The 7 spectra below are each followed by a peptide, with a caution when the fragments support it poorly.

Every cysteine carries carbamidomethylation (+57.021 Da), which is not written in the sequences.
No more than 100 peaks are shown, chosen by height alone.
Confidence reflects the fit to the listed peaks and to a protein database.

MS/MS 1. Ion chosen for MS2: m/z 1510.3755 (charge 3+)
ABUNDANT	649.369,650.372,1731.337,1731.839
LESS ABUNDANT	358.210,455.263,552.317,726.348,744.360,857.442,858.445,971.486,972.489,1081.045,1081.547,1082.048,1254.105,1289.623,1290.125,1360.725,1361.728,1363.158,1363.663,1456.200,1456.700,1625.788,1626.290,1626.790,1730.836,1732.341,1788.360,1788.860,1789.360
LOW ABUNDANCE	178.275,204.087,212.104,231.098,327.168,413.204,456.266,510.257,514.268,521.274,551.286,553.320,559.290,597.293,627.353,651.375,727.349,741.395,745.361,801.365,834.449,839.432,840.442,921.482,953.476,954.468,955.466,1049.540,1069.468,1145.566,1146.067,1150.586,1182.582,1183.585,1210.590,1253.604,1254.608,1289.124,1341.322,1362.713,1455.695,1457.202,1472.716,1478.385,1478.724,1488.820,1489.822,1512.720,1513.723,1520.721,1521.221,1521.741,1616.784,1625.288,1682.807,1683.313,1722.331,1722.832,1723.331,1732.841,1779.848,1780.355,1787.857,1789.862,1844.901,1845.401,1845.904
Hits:
1. TELS(+79.97)PSFINPNPLEWFASEEPTEESEKPLTQSGGAPPPPGGK, 95%
Calculated monoisotopic mass: 4528.0999 Da
Peak assignments: {"212.104": "NP internal", "231.098": "b2", "358.210": "y4", "413.204": "b4-98", "455.263": "y5", "456.266": "y5 iso1", "510.257": "b5-98", "551.286": "PNPLE internal", "552.317": "y6", "553.320": "y6 iso1", "559.290": "PSFIN internal", "597.293": "b6-98", "649.369": "y7", "650.372": "y7 iso1", "651.375": "y7 iso2", "744.360": "b7-98", "745.361": "b7-98 iso1", "834.449": "y10", "857.442": "b8-98", "858.445": "b8-98 iso1", "921.482": "y11", "971.486": "b9-98", "972.489": "b9-98 iso1", "1049.540": "y12", "1069.468": "b9", "1081.045": "y22(2+)", "1081.547": "y22(2+) iso1", "1082.048": "y22(2+) iso2", "1145.566": "y23(2+)", "1146.067": "y23(2+) iso1", "1150.586": "y13", "1182.582": "b11-98", "1183.585": "b11-98 iso1", "1253.604": "y25(2+)", "1254.105": "y25(2+) iso1", "1254.608": "y25(2+) iso2", "1289.124": "y26(2+)", "1289.623": "y26(2+) iso1", "1290.125": "y26(2+) iso2", "1360.725": "y15", "1361.728": "y15 iso1", "1362.713": "y15 iso2", "1455.695": "y28(2+)", "1456.200": "y28(2+) iso1", "1456.700": "y28(2+) iso2", "1457.202": "y28(2+) iso3", "1488.820": "y16", "1489.822": "y16 iso1", "1616.784": "y31-17(2+)", "1625.288": "y31(2+)", "1625.788": "y31(2+) iso1", "1626.290": "y31(2+) iso2", "1626.790": "y31(2+) iso3", "1722.331": "y33-17(2+)", "1722.832": "y33-17(2+) iso1", "1723.331": "y33-17(2+) iso2", "1730.836": "y33(2+)", "1731.337": "y33(2+) iso1", "1731.839": "y33(2+) iso2", "1732.341": "y33(2+) iso3", "1787.857": "y34(2+)", "1788.360": "y34(2+) iso1", "1788.860": "y34(2+) iso2", "1789.360": "y34(2+) iso3"}

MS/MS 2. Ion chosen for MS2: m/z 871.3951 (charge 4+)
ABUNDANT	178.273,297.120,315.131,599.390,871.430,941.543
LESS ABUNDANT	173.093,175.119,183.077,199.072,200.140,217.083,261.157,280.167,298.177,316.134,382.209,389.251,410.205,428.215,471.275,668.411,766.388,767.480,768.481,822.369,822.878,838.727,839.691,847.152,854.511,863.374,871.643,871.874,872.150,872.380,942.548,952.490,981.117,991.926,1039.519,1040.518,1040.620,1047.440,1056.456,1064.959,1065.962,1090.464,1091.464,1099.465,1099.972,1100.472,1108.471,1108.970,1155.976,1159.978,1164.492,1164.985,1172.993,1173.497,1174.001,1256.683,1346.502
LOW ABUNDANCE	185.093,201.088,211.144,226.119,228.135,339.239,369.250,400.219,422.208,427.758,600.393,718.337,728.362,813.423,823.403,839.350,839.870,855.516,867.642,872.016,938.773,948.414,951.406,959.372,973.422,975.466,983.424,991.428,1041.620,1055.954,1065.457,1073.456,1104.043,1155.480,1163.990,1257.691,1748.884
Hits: no peptide assigned

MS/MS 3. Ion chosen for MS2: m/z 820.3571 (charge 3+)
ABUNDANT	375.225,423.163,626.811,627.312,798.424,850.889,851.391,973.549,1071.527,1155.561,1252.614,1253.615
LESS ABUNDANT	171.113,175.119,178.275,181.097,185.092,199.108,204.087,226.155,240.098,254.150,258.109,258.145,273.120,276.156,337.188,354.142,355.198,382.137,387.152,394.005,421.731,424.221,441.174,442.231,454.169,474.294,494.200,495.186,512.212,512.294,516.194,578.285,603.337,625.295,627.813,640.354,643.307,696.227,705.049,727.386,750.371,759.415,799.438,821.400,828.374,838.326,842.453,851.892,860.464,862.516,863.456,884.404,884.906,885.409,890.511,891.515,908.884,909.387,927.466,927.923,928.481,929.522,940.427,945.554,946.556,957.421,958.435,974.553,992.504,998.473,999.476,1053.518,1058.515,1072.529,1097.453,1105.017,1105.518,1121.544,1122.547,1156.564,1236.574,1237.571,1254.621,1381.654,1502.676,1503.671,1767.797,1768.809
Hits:
1. EQNSALPTS(+79.97)SQDEELM(+15.99)EVVEK, 45%
2. EQNSALPTSS(+79.97)QDEELM(+15.99)EVVEK, 35%
3. EQNSALPT(+79.97)SSQDEELM(+15.99)EVVEK, 20%
These differ only in where the modification sits.
Peak assignments, taking the likeliest candidate: {"240.098": "b2-18", "258.109": "b2", "258.145": "y2-18", "276.156": "y2", "354.142": "b3-18", "375.225": "y3", "441.174": "b4-18", "474.294": "y4", "512.212": "b5-18", "603.337": "y5", "625.295": "b6-18", "643.307": "b6", "750.371": "y6", "863.456": "y7", "908.884": "y15(2+)", "909.387": "y15(2+) iso1", "992.504": "y8", "1121.544": "y9", "1122.547": "y9 iso1", "1236.574": "y10", "1237.571": "y10 iso1"}

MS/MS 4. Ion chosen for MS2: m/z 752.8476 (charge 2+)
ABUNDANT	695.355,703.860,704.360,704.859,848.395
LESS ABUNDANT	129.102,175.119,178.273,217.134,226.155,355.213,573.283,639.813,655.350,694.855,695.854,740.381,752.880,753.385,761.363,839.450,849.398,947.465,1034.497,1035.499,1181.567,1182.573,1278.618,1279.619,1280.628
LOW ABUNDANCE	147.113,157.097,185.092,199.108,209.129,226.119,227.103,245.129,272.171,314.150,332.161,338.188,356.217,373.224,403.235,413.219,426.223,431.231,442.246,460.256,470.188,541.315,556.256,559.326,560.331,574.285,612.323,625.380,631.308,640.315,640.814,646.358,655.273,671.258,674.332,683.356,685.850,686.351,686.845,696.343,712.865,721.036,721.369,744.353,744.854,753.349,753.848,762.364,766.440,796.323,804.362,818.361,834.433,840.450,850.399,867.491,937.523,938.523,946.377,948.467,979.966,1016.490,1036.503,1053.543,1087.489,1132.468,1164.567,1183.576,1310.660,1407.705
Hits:
1. KPFSVSSTPTMS(+79.97)R, 90%
2. KPFSVSSTPT(+79.97)MSR, 10%
These differ only in where the modification sits.
Calculated monoisotopic mass: 1503.6793 Da
Peak assignments, taking the likeliest candidate: {"175.119": "y1", "199.108": "TP internal", "209.129": "b2-17", "217.134": "PF-28 internal", "226.155": "b2", "245.129": "PF internal", "314.150": "PFS-18 internal", "332.161": "PFS internal", "355.213": "b3-18", "356.217": "b3-18 iso1", "373.224": "b3", "431.231": "PFSV internal", "442.246": "b4-18", "460.256": "b4", "541.315": "b5-18", "559.326": "b5", "560.331": "b5 iso1", "573.283": "y5-98", "574.285": "y5-98 iso1", "639.813": "y12-98(2+)", "640.315": "y12-98(2+) iso1", "640.814": "y12-98(2+) iso2", "646.358": "b6", "671.258": "y5", "674.332": "y6-98", "703.860": "prec-98(2+)", "704.360": "prec-98(2+) iso1", "704.859": "prec-98(2+) iso2", "761.363": "y7-98", "762.364": "y7-98 iso1", "834.433": "b8", "848.395": "y8-98", "849.398": "y8-98 iso1", "850.399": "y8-98 iso2", "946.377": "y8", "947.465": "y9-98", "948.467": "y9-98 iso1", "1034.497": "y10-98", "1035.499": "y10-98 iso1", "1036.503": "y10-98 iso2", "1132.468": "y10", "1181.567": "y11-98", "1182.573": "y11-98 iso1", "1183.576": "y11-98 iso2", "1278.618": "y12-98", "1279.619": "y12-98 iso1", "1280.628": "y12-98 iso2"}

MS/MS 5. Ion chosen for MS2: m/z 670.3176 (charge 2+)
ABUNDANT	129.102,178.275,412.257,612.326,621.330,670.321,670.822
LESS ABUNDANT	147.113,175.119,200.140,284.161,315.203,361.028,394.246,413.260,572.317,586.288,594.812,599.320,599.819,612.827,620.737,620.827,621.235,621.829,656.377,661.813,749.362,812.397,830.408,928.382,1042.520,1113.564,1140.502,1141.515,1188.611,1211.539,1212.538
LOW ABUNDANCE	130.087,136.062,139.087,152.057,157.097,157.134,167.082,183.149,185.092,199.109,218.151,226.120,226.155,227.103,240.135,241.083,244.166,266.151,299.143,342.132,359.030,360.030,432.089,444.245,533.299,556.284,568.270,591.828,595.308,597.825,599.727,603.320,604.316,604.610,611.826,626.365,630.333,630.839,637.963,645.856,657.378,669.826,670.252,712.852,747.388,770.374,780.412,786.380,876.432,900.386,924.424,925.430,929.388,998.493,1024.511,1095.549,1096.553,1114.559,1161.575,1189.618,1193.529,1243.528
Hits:
1. KASETS(+79.97)PFPPAK, 70%
2. KASET(+79.97)SPFPPAK, 25%
These differ only in where the modification sits.
Peak assignments, taking the likeliest candidate: {"129.102": "y1-18", "130.087": "y1-17", "147.113": "y1", "200.140": "b2", "218.151": "y2", "266.151": "PPA internal", "315.203": "y3", "394.246": "y4-18", "412.257": "y4", "413.260": "y4 iso1", "586.288": "b6-98", "621.330": "prec-98(2+)", "621.829": "prec-98(2+) iso1", "656.377": "y6", "657.378": "y6 iso1", "661.813": "prec-17(2+)", "670.321": "prec(2+)", "670.822": "prec(2+) iso1", "830.408": "b8-98", "900.386": "a8", "924.424": "y8", "925.430": "y8 iso1", "928.382": "b8", "929.388": "b8 iso1", "1024.511": "b10-98", "1042.520": "y10-98", "1095.549": "b11-98", "1096.553": "b11-98 iso1", "1113.564": "y11-98", "1114.559": "y11-98 iso1", "1140.502": "y10", "1141.515": "y10 iso1", "1193.529": "b11", "1211.539": "y11", "1212.538": "y11 iso1"}

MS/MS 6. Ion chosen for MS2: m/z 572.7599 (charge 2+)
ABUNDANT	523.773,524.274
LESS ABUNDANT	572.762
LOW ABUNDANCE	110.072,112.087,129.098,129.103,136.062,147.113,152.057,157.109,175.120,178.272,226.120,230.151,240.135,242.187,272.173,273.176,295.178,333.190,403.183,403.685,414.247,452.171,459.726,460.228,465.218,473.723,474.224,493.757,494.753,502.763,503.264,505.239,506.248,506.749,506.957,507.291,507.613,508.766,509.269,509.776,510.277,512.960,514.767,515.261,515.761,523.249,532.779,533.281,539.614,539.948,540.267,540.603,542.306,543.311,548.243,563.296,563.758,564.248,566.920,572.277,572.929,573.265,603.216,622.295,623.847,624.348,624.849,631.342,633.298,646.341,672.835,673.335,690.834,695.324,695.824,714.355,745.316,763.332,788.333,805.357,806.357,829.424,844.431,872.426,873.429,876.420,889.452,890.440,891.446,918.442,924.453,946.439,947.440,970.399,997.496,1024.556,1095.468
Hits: not identified

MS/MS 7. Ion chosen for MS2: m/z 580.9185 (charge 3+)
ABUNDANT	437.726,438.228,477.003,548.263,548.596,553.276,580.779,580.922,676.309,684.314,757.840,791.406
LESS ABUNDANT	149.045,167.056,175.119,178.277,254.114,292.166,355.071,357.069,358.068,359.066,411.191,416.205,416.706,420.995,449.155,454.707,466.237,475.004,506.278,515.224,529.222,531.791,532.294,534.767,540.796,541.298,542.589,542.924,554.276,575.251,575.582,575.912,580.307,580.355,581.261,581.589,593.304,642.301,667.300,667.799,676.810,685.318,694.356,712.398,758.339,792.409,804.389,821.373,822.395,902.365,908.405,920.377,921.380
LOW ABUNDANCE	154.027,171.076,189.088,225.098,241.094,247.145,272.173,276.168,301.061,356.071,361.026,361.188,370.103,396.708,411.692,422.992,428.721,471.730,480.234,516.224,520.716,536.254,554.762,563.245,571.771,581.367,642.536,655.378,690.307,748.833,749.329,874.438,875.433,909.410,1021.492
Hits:
1. KYS(+79.97)SSSLSHMGAYSR, 45%
2. KYSSS(+79.97)SLSHMGAYSR, 25%
3. KYSS(+79.97)SSLSHMGAYSR, 25%
4. KYSSSS(+79.97)LSHMGAYSR, 5%
These differ only in where the modification sits.
Peak assignments, taking the likeliest candidate: {"175.119": "y1", "225.098": "SH internal", "292.166": "b2", "361.188": "b3-98", "411.191": "y7(2+)", "411.692": "y7(2+) iso1", "454.707": "y8(2+)", "480.234": "b9-98(2+)", "529.222": "b9(2+)", "548.263": "prec-98(3+)", "548.596": "prec-98(3+) iso1", "553.276": "y5", "554.276": "y5 iso1", "554.762": "y10(2+)", "580.922": "prec(3+)", "581.261": "prec(3+) iso1", "581.589": "prec(3+) iso2", "676.309": "y13-98(2+)", "676.810": "y13-98(2+) iso1", "684.314": "y6", "685.318": "y6 iso1", "757.840": "y14-98(2+)", "758.339": "y14-98(2+) iso1", "821.373": "y7", "822.395": "b8-98", "902.365": "b8-18", "908.405": "y8", "909.410": "y8 iso1", "920.377": "b8", "921.380": "b8 iso1", "1021.492": "y9"}

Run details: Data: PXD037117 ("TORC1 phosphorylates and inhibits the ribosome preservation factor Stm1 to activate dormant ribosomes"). The study's record names Saccharomyces cerevisiae and Homo sapiens. Note that the instrument was Orbitrap Fusion Lumos.